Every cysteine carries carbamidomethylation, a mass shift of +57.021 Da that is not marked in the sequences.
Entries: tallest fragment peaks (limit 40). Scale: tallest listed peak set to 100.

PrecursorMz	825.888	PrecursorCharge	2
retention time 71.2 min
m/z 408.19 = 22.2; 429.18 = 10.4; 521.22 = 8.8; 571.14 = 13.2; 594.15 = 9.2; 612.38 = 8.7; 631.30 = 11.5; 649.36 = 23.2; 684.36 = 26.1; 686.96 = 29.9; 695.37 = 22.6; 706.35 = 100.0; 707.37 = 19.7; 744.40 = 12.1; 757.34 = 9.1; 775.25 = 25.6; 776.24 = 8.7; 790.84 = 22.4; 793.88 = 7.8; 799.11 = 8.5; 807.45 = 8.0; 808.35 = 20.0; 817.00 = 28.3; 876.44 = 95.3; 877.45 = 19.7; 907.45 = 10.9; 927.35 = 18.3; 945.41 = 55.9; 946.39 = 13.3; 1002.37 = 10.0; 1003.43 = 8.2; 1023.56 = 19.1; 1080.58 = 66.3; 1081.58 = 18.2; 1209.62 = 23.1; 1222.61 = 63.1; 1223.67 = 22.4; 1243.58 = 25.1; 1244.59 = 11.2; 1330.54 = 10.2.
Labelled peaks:
ion	m/z
y4	408.19
y5 +I	521.22
y7 +GA	649.36
y8 +G	706.35
y10 +GI	876.44
y11 +F	1023.56
y12 +G	1080.58
y13 +E	1209.62
y14 2+ +Y	686.96
y15 2+ +D	744.40
b4	571.14
b6 +GF	775.25
b8 +GI	945.41
b9 +G	1002.37
b12 +GAI	1243.58
b13 +S	1330.54
y7-H2O	631.30
b6-H2O	757.34
b8-H2O	927.35
precursor-H2O 2+	817.00
y8 isotope	707.37
b6 isotope	776.24
y10 isotope	877.45
b8 isotope	946.39
y12 isotope	1081.58
b12 isotope	1244.59
Ranking:
  YDYEGFGIGGAISSSK (99%)
PTMs: none
Molecular formula: C74H107N17O26
Calculated mass: 1649.7573 Da
Matched intensity: 74%
Cleavages seen: 11 of 15
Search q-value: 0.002
Protein match: Outer membrane porin C (ompC, P06996)
Location: 207-222
Measured neutral mass: 1649.761 Da
Order not shown by the fragments: G7-I8, G10-A11, S14-K16

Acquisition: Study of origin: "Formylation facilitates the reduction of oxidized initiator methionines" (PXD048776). This sample is of Escherichia coli origin. Experimental condition: method: C18 nanoLC, Orbitrap Fusion Lumos, positive mode, DDA CID. Protein digestion was performed with trypsin. Fragmented using CID. Fragment m/z values are accurate only to about 0.5.